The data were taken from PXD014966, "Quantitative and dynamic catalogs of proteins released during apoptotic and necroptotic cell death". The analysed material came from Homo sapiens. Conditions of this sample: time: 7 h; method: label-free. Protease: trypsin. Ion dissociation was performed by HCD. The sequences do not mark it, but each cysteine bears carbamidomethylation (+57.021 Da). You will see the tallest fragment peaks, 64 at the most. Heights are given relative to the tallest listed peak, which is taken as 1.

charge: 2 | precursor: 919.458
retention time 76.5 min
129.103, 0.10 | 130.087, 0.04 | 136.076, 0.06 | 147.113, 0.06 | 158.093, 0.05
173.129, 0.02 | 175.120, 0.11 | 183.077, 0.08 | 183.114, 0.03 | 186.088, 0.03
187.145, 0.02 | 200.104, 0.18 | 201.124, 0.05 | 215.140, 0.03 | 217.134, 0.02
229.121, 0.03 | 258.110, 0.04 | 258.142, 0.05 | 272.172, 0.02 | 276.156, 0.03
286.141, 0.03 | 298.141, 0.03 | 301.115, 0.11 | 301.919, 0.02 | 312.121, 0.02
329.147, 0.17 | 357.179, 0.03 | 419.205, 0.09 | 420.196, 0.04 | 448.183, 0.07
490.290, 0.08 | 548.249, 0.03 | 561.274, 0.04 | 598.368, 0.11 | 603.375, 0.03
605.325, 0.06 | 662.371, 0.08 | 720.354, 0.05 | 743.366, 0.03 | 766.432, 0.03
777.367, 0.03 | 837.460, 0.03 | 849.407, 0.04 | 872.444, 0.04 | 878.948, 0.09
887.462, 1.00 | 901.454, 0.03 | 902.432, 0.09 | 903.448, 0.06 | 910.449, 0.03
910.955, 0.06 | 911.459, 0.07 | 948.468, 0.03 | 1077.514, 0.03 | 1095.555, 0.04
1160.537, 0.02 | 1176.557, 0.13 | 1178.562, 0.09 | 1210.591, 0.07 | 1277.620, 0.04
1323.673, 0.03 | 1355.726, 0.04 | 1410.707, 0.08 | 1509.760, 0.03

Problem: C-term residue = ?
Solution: Lysine, symbol K.

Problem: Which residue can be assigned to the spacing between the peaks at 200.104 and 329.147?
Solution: The observed gap, 129.043, agrees with the residue mass of glutamate (E), 129.043.

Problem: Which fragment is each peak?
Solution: 147.113 [y1+], 276.156 [y2+], 490.290 [y4+], 603.375 [y5+], 766.432 [y6+], 1095.555 [y9+], 1210.591 [y10+], 1323.673 [y11+], 1410.707 [y12+], 1509.760 [y13+], 200.104 [b2+], 329.147 [b3+], 743.366 [b7+], 129.103 [y1-H2O+], 130.087 [y1-NH3+], 258.142 [y2-H2O+], 183.077 [b2-NH3+], 312.121 [b3-NH3+], 910.449 [p-H2O++], 910.955 [p-NH3++], 357.179 [internal QEV], 136.076 [imm. Y], 911.459 [p-NH3++ isotope]

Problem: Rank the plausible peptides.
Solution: AQEVSIDEEAYITLEK
How sure: 99%
Likely also present: RFDEILEASDGIM[Oxidation]VAR (2+, m/z 919.46): 175.120 [y1+], 419.205 [b3+], 548.249 [b4+], 662.371 [y6+], 1176.557 [b10+]